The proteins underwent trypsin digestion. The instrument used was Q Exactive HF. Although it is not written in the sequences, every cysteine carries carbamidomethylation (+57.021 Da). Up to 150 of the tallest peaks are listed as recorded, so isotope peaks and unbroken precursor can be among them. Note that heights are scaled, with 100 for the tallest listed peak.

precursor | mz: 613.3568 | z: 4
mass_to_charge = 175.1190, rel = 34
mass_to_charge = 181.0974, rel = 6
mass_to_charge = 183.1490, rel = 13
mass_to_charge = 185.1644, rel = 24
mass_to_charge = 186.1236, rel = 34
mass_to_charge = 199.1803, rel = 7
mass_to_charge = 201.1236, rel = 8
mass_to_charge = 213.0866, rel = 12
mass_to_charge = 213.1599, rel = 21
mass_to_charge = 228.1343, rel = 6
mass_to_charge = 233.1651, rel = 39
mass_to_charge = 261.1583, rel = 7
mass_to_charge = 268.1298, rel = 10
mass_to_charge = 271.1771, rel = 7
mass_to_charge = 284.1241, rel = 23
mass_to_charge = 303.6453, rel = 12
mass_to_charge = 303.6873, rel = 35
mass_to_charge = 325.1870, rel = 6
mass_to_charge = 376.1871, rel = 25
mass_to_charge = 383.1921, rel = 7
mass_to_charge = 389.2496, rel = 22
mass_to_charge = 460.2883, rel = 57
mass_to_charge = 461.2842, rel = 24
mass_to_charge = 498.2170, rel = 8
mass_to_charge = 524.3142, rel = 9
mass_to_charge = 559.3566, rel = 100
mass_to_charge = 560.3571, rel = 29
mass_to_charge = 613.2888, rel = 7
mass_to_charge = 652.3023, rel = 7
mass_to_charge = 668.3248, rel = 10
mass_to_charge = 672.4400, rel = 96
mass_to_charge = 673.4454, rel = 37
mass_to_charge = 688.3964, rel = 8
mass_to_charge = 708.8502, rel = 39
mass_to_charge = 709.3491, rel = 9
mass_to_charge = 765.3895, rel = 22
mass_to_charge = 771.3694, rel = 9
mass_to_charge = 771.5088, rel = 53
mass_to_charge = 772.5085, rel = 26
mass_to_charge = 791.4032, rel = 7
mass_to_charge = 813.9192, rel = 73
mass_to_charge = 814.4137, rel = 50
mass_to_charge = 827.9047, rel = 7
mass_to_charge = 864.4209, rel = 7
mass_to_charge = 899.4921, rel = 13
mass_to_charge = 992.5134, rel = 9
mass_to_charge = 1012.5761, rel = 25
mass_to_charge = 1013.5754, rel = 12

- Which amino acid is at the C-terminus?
  The residue is arginine (R).

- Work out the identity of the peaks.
  y1 = 175.1190; y3 = 389.2496; y4 = 460.2883; y5 = 559.3566; y6 = 672.4400; y7 = 771.5088; b2 = 261.1583; b3 = 376.1871; b6 = 688.3964; b8 = 899.4921; b9 = 1012.5761; y2-NH3 = 271.1771; y3-H2O²⁺ = 186.1236; a2 = 233.1651; internal-VI-CO = 185.1644; internal-PD = 213.0866; internal-VI = 213.1599; internal-NL = 228.1343; internal-PDA = 284.1241; internal-PNL = 325.1870; internal-PTSP = 383.1921; internal-PTSPD = 498.2170; y5 iso1 = 560.3571; y6 iso1 = 673.4454; y7 iso1 = 772.5085; b9 iso1 = 1013.5754

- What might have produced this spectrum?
  FLDIKAPNLPTSPDAVVIVATIR
Probability: 99%
Other contenders: none found

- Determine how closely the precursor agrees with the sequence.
  The calculated m/z comes out at 613.3559, for an error of +1.5 ppm.